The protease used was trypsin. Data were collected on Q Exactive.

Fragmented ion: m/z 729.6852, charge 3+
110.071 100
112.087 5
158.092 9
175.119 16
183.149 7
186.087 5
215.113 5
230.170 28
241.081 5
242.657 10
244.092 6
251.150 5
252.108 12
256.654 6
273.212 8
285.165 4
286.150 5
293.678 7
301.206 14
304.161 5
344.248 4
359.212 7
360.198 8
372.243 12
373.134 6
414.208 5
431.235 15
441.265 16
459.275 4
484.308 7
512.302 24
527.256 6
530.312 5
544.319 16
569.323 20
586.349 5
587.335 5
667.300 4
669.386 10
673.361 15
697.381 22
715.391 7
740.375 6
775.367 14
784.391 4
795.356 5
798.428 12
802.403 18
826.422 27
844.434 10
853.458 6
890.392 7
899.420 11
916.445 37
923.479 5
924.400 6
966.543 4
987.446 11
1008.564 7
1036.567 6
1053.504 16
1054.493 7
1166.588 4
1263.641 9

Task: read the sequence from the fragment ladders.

The neutral mass is 2186.034 Da for the 3+ precursor at m/z 729.6852.

Starting from water plus a proton (19.018), the y series reads from the C-terminus:
y1 175.119: +156.101 = R
y ion 360.198: +185.079 = a gap that could be A + N, or G + Q
y ion 431.235: +71.037 = A
y ion 544.319: +113.084 = L/I
y ion 673.361: +129.042 = E
y ion 802.403: +129.042 = E
y ion 916.445: +114.042 = N
y ion 1053.504: +137.059 = H
y ion 1166.588: +113.084 = L/I
y ion 1263.641: +97.053 = P
The whole peptide (MH+) lies 923.40 above the last y ion, matching an unassigned stretch

b series, N-terminal residue first, counted from a proton (1.007):
b1 301.206: +300.199 = A with the terminal +229.16
b2 372.243: +71.037 = A
b ion 667.300: +295.057 = an unassigned stretch
b ion 795.356: +128.056 = Q
b ion 924.400: +129.044 = E

So far the sequence reads [TMT6plex]-AA[295.057]QEPLHNEELA[185.079]R, with masses in place of the unread parts. L = Leu or Ile.

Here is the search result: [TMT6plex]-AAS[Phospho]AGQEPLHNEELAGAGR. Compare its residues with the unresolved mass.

S[Phospho]AG weighs 295.057, for the gap of 295.057.
GAG weighs 185.080, for the gap of 185.079.
Peptide mass: 2186.032 Da (calculated).

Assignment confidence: 99%
What each peak is:
110.07: imm H
112.09: imm R-17
158.09: y1-17
175.12: y1
186.09: internal-GQ
215.11: y2-17
230.17: cleaved tag
244.09: internal-NE
251.15: internal-LH
252.11: internal-HN
273.21: a1
285.17: y3-18
286.15: y3-17
301.21: b1
344.25: a2
360.20: y4
372.24: b2
373.13: internal-NEE
414.21: y5-17
431.24: y5
441.27: b3-98
512.30: b4-98
527.26: y10^2
544.32: y6
569.32: b5-98
667.30: b5
673.36: y7
697.38: b6-98
784.39: y8-18
795.36: b6
802.40: y8
826.42: b7-98
899.42: y9-17
916.45: y9
923.48: b8-98
924.40: b7
1036.57: b9-98
1053.50: y10
1166.59: y11
1263.64: y12